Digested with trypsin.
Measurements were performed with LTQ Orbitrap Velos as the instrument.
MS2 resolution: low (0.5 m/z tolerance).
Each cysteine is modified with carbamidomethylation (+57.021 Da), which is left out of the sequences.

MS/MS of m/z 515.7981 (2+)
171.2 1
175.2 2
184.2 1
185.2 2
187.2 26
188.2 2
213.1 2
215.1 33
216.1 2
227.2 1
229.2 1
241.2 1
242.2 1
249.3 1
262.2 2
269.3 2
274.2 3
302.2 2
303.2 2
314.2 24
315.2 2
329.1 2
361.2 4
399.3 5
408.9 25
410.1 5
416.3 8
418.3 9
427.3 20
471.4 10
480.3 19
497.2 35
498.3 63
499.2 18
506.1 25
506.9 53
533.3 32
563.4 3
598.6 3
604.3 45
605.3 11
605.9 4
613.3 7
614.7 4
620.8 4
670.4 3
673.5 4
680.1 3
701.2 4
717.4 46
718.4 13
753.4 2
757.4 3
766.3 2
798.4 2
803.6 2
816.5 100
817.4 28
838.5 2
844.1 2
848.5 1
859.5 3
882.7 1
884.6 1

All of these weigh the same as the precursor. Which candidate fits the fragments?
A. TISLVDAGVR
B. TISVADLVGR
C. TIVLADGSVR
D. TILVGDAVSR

Answer: C, TIVLADGSVR.

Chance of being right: 99%
Interpreted peaks:
y1+ 175.2
y2+ 274.2
y3+ 361.2
y4+ 418.3
y5+ 533.3
y6+ 604.3
y7+ 717.4
y8+ 816.5
y8++ 408.9
b2+ 215.1
b3+ 314.2
b4+ 427.3
b5+ 498.3
b6+ 613.3
b7+ 670.4
b8+ 757.4
y8-H2O+ 798.4
b5-H2O+ 480.3
a2+ 187.2
a4+ 399.3
p-H2O++ 506.9
b5+ iso1 499.2
y6+ iso1 605.3
y7+ iso1 718.4
y8+ iso1 817.4